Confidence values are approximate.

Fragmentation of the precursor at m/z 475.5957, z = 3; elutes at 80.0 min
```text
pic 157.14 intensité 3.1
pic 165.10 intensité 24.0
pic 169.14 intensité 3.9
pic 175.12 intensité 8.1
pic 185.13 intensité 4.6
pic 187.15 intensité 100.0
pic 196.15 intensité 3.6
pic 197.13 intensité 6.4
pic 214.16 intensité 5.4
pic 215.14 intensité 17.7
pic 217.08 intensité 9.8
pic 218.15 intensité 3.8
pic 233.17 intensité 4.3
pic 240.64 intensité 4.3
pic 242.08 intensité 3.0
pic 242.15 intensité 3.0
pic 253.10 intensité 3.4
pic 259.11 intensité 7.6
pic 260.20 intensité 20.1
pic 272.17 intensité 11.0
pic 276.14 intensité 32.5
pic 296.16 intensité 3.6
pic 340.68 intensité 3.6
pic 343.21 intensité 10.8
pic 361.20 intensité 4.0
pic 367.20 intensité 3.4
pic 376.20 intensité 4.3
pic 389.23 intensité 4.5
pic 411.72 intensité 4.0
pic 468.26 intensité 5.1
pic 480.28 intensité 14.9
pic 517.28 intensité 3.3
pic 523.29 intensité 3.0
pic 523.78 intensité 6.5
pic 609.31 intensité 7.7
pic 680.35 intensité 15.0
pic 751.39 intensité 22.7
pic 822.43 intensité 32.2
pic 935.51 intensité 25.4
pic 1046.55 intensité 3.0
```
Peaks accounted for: {"y1": 175.12, "y2": 272.17, "y3": 343.21, "y4^2": 240.64, "y5": 609.31, "y6": 680.35, "y6^2": 340.68, "y7": 751.39, "y7^2": 376.20, "y8": 822.43, "y8^2": 411.72, "y9": 935.51, "y9^2": 468.26, "b2": 215.14, "y10-NH3": 1046.55, "y10-H2O^2": 523.29, "y10-NH3^2": 523.78, "b2-H2O": 197.13, "a2": 187.15, "LA-CO internal": 157.14, "LA internal": 185.13, "QL-CO internal": 214.16, "QL internal": 242.15, "FQ internal": 276.14}
Top candidate: TLFQLAAAEHAPR (high)
Chemical formula: C64H101N19O18; Matched intensity: 74%; Backbone bonds with an ion: 10 of 12; Neutral mass: 1423.765 Da; Order taken from the database: T1-L2, F3-Q4

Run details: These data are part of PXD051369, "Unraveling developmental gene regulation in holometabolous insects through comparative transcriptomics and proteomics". Taxon: Bombyx mori. Sample details: material: whole animal; time: egg, freshly laid (white); stage: egg. Protease: trypsin. Peptides were fragmented with HCD and the spectra were recorded on Orbitrap Exploris 480.